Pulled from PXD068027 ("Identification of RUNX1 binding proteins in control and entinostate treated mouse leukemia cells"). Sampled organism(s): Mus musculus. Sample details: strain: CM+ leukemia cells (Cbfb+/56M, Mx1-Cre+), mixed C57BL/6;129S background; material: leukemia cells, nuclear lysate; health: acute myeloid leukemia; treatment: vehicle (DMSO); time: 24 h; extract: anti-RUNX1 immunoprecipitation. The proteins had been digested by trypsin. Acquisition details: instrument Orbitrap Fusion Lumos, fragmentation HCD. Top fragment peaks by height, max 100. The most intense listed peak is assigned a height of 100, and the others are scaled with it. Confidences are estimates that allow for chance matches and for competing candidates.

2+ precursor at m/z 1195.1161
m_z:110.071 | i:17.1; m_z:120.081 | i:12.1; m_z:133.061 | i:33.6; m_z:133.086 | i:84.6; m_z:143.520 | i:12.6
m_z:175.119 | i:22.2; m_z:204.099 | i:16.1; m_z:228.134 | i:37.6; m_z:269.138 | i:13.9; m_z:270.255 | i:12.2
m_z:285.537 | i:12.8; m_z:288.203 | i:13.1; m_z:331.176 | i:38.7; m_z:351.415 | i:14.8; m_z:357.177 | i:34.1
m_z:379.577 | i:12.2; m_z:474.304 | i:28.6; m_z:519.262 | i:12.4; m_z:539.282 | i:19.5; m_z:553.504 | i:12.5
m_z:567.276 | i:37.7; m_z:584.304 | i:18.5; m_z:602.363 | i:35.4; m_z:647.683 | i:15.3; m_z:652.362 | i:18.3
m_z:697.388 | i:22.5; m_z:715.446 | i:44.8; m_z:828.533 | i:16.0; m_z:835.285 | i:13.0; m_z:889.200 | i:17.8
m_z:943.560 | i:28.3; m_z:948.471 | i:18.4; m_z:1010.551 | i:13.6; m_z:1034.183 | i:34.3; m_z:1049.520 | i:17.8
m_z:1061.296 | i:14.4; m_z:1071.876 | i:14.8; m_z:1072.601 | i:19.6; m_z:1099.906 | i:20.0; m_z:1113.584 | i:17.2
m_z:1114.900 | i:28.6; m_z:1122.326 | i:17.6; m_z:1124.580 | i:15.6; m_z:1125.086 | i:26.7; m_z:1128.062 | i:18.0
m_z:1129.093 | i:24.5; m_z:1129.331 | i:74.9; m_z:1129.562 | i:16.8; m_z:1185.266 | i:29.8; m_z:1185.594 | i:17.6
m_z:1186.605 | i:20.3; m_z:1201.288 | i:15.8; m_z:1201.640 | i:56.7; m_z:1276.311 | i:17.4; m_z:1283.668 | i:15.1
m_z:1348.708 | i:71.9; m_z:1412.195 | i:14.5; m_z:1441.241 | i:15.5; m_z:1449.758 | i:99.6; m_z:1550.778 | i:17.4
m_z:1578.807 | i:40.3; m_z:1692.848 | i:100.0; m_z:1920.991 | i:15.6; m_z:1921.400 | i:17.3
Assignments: 120.081 -> F immonium | 175.119 -> y1 | 228.134 -> b3 | 288.203 -> y2 | 357.177 -> internal LEN | 474.304 -> y4 | 567.276 -> b6-NH3 | 584.304 -> b6 | 602.363 -> y5 | 697.388 -> b7 | 715.446 -> y6 | 828.533 -> y7 | 943.560 -> y8 | 1072.601 -> y9 | 1129.562 -> y20-H2O++ | 1186.605 -> prec-NH3++ | 1201.640 -> y10 | 1348.708 -> y11 | 1449.758 -> y12 | 1578.807 -> y13 | 1692.848 -> y14
Rank 1: IGGLENLNETFEEDIIQSVLR - 99%
Formula: C104H169N27O37; Calculated monoisotopic mass: 2388.2173 Da; Error: +0.2 ppm; Source protein: Wings apart-like protein homolog (Wapl, Q65Z40); Location: 277-297